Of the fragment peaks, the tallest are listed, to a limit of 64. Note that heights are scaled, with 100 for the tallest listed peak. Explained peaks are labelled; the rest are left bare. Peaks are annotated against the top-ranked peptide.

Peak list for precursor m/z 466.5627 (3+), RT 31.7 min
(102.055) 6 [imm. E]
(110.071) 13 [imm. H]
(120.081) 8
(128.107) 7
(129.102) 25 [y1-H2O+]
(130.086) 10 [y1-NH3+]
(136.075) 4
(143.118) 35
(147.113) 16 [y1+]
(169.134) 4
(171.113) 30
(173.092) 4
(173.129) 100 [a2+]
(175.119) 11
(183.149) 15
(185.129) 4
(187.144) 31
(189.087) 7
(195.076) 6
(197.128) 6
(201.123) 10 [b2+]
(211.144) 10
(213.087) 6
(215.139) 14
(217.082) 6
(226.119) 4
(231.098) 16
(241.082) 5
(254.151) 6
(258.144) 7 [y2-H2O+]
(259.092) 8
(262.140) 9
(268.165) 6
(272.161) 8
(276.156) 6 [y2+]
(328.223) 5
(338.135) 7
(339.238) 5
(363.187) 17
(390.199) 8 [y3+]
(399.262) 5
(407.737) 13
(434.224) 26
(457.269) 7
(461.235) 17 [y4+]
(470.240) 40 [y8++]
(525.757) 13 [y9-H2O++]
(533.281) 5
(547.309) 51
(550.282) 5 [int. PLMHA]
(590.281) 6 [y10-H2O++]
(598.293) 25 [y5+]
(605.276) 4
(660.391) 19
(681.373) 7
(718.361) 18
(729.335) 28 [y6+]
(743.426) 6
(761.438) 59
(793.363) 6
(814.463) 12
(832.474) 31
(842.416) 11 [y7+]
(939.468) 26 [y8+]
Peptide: SIEEPLMHANEK
Probability correct: 99%
PTMs: none | Formula: C59H96N16O21S | Calculated mass: 1396.6657 Da | Precursor error: +0.4 ppm | Explained intensity: 39% | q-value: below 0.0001 | From protein: Uncharacterized protein (TGME49_288040, S8G7X8) | Position in protein: 524-535 | Taxon: Toxoplasma gondii
Probable second peptide in the scan: VATLLATDK, charge 2, m/z 466.28; its peaks: b2+ 171.11, y2+ 262.14, b3+ 272.16, y3+ 363.19, y4+ 434.22, y5+ 547.31, y6+ 660.39, y7+ 761.44, y8+ 832.47

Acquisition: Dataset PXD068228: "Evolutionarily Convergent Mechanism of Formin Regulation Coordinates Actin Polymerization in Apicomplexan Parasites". Taxon: Toxoplasma gondii ME49. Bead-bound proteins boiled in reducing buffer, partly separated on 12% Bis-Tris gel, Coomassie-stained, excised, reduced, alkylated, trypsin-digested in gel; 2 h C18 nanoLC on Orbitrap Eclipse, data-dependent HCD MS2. Sample details: strain: ME49; extract: in-gel tryptic digest. The digest was prepared with trypsin. The instrument was Orbitrap Eclipse.